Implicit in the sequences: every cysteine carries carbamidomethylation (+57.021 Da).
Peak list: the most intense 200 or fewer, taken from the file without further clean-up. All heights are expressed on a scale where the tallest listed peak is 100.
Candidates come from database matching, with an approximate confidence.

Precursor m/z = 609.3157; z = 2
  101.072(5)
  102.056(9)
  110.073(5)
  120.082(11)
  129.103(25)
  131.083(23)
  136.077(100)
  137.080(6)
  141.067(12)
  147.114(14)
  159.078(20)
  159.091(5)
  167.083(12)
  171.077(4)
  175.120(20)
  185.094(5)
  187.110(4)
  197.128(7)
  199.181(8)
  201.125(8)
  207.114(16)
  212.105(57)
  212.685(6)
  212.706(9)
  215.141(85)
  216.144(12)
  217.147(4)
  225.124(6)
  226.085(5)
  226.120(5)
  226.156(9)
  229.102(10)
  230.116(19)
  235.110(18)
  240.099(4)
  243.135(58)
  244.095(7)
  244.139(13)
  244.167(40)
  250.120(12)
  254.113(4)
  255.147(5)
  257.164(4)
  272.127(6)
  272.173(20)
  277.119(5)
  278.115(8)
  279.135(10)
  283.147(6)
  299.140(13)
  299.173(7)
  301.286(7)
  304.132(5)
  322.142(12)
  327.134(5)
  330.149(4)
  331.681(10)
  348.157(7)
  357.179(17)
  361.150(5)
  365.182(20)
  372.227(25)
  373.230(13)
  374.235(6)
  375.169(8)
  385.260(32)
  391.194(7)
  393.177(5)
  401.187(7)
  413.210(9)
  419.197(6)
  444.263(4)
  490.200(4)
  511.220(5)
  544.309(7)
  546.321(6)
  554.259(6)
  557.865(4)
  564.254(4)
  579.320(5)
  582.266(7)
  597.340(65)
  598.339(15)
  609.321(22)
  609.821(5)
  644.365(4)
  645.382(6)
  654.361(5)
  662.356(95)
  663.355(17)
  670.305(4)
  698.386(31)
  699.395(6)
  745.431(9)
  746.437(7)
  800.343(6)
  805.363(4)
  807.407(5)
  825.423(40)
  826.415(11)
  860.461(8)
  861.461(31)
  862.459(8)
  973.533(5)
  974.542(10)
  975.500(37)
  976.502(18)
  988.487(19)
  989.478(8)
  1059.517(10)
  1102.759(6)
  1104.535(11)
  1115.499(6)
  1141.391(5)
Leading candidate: IENYTPDLPR
Assignment confidence: 0.99
Modifications: none; Matched intensity: 36%; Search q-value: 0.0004; Protein's organism: Homo sapiens; Neutral mass: 1216.617 Da; Order not fixed by the main ion series: P6-D7
Ion assignments: 102.06 [imm(E)]; 136.08 [imm(Y)]; 137.08 [imm(Y) isotope]; 175.12 [y1]; 215.14 [a2]; 216.14 [a2 isotope]; 217.15 [a2 2nd isotope]; 225.12 [b2-H2O]; 243.14 [b2]; 244.14 [b2 isotope]; 255.15 [y2-NH3]; 272.17 [y2]; 299.17 [y5++]; 357.18 [b3]; 385.26 [y3]; 597.34 [y5]; 598.34 [y5 isotope]; 698.39 [y6]; 699.40 [y6 isotope]; 975.50 [y8]; 976.50 [y8 isotope]; 1104.54 [y9]
Probably co-isolated: ASAYYPSSFPK (2+, m/z 609.30): 147.11 [y1]; 159.08 [b2]; 230.12 [b3]; 244.17 [y2]; 393.18 [b4]; 662.36 [y6]; 825.42 [y7]; 988.49 [y8]; 1059.52 [y9]

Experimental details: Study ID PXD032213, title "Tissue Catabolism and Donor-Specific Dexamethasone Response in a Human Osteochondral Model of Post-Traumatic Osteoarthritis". Species: Homo sapiens. The sample: material: explant culture medium; clinical group: normal (Collins grade 0-1); treatment: mechanical injury + TNF-alpha/IL-6/sIL-6R; dose: 60% strain impact; 25 ng/mL TNF-alpha + 50 ng/mL IL-6 + 250 ng/mL sIL-6R; time: pooled medium days 3-21; medium: low-glucose phenol red-free DMEM. The peptides result from digestion with trypsin. Instrument: Q Exactive HF-X; fragmentation: HCD.